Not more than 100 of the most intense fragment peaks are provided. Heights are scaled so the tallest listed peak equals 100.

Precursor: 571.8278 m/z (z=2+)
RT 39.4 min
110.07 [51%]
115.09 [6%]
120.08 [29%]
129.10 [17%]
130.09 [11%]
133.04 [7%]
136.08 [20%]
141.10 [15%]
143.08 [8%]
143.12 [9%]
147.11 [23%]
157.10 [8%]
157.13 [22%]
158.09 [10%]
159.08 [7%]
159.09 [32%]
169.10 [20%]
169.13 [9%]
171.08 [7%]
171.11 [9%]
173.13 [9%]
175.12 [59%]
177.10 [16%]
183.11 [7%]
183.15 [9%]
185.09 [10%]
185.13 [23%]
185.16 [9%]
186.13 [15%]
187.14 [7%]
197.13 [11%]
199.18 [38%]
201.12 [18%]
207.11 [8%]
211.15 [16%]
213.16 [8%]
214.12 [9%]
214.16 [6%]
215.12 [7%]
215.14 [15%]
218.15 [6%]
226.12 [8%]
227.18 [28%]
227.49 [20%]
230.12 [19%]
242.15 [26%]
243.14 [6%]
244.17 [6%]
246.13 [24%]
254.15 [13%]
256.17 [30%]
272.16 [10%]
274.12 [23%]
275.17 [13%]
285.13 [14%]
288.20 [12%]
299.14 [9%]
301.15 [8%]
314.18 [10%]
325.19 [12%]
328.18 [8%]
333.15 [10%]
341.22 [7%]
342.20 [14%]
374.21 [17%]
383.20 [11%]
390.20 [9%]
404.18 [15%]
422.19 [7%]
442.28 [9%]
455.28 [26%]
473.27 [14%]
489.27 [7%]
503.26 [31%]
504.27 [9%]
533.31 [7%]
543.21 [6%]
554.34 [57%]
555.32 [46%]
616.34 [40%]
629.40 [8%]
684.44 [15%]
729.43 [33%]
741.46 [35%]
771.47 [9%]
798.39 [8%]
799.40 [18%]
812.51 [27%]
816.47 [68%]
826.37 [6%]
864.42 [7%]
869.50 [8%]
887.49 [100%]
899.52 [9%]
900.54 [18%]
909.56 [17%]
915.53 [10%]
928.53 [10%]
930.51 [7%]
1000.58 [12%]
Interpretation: AAIASLLEAQR (confidence 99%)
Modified residues: none
Elemental formula: C49H87N15O16
Calculated monoisotopic mass: 1141.6455 Da
Mass error: -3.9 ppm
Backbone bonds with an ion: 8 of 10
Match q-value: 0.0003
Protein: Large ribosomal subunit protein mL40 (MRPL40, A0AAA9SEM5)
Position in protein: 413-423
Species: Bos taurus
Observed mass: 1141.641 Da
Order not shown by the fragments: A9-Q10
Peak annotations: 115.09 a2, 143.08 b2, 158.09 y1-NH3, 175.12 y1, 256.17 b3, 374.21 y3, 503.26 y4, 616.34 y5, 729.43 y6, 816.47 y7, 887.49 y8, 1000.58 y9

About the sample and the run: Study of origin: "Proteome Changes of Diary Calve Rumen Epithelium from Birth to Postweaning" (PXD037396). Origin (species): Bos taurus. Conditions of this sample: strain: Holstein; material: rumen epithelium. The peptides come from proteins digested with trypsin. Instrument: Q Exactive HF; fragmentation: HCD.